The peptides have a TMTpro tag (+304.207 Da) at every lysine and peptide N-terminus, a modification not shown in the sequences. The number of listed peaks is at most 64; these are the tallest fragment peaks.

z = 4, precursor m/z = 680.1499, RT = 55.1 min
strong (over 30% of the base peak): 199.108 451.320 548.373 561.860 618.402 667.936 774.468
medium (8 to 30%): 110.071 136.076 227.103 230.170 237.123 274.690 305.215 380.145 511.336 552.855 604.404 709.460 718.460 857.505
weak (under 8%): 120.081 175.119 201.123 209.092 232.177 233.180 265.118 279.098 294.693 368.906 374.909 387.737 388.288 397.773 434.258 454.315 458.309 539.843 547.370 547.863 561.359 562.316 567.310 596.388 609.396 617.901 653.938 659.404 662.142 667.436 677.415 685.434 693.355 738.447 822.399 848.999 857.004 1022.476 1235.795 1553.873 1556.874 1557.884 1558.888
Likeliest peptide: KGINTLVTYDMVPEPK
Conf.: 0.99
Modifications: only the fixed ones
Formula: C105[13C]21H208N22[15N]6O34S
Calculated monoisotopic mass: 2716.5655 Da
Bond coverage: 12 of 15
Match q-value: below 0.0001
Fragment annotation:
y2	548.373
b6^2+	618.402
b5^2+	561.860
b7^2+	667.936
y4	774.468
y1	451.320
int. PE-CO	199.108
b10^2+	857.505
imm Y	136.076
y2^2+	274.690
int. PE	227.103
b4^2+	511.336
b8^2+	718.460
intact tag	305.215
int. TY-CO	237.123
b8-H2O^2+	709.460
int. TYD	380.145
b5-H2O^2+	552.855
b3^2+	454.315
b6-H2O^2+	609.396
y3	677.415
y3-H2O	659.404
int. YD	279.098
y4^2+	387.737
int. VT	201.123
int. TY	265.118
b10-NH3^2+	848.999
b6	1235.795
b2^2+	397.773
int. PE-H2O	209.092

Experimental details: Origin (species): Homo sapiens. Experimental condition: strain: LNCaP; material: nuclear lysate. Proteolysis: trypsin. Acquired on Orbitrap Exploris 480 with HCD.